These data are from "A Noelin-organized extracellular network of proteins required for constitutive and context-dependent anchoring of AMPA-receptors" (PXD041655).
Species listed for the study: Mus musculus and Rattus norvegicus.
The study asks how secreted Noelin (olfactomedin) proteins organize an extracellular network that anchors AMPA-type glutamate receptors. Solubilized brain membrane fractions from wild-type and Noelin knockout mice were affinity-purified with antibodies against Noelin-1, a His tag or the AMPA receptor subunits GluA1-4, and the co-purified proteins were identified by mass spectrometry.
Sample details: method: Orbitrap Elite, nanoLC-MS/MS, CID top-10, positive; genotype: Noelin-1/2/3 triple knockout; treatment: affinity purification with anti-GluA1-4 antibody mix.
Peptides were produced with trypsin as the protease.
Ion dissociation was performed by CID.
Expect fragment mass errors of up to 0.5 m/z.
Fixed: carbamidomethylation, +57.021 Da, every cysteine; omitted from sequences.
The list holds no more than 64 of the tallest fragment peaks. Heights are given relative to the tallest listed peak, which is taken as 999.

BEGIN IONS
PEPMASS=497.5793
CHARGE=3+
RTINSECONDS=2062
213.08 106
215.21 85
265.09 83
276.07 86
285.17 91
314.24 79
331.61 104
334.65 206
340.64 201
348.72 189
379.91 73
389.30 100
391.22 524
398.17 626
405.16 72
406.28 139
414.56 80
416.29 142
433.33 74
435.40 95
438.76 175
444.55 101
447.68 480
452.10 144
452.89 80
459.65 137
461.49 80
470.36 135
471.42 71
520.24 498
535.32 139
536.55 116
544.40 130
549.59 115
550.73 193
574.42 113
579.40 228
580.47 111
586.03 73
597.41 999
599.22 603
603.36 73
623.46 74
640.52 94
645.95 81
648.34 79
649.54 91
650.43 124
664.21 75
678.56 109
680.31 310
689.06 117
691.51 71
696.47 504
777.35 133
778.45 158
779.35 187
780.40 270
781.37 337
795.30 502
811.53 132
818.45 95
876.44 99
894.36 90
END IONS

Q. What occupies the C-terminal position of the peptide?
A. Arginine (R)

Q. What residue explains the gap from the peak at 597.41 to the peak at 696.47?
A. The peaks are 99.06 apart, matching valine (V) with residue mass 99.07.

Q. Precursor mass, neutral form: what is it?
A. 1489.716 Da [(m/z − 1.00728) × 3].

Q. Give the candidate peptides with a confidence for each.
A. {"ERLVVVDCESER": "99%"}

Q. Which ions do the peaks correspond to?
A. {"391.22": "y3", "520.24": "y4", "680.31": "y5", "795.30": "y6", "398.17": "y6++", "894.36": "y7", "447.68": "y7++", "603.36": "y10++", "597.41": "b5", "696.47": "b6", "348.72": "b6++", "811.53": "b7", "406.28": "b7++", "550.73": "b9++", "579.40": "b5-H2O", "470.36": "a4", "580.47": "b5-H2O isotope"}